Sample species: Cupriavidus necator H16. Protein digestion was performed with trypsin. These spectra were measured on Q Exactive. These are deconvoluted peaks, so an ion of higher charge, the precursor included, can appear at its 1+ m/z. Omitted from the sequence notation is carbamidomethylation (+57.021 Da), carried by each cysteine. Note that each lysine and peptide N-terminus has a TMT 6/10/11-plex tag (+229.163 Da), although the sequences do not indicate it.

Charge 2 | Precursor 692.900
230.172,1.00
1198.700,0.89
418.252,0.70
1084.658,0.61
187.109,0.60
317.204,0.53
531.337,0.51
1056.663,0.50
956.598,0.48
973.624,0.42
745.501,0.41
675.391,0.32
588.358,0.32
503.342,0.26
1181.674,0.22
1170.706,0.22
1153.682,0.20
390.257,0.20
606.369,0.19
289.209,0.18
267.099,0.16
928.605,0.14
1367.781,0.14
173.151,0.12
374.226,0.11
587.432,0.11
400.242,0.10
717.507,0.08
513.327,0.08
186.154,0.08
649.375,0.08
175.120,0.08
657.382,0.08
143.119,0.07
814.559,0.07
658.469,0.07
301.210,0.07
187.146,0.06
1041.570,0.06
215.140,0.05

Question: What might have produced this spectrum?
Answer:
1. KASPNQNPA (99%)

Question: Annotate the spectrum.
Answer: y2 at 187.11 | cleaved tag at 230.17 | b1 at 587.43 | b2 at 658.47 | a3 at 717.51 | b3 at 745.50 | a5 at 928.61 | b5 at 956.60 | a6 at 1056.66 | b6 at 1084.66 | a7 at 1170.71 | b7-NH3 at 1181.67 | b7 at 1198.70

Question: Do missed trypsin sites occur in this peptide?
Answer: Missed cleavages: 1; C-terminal to K1.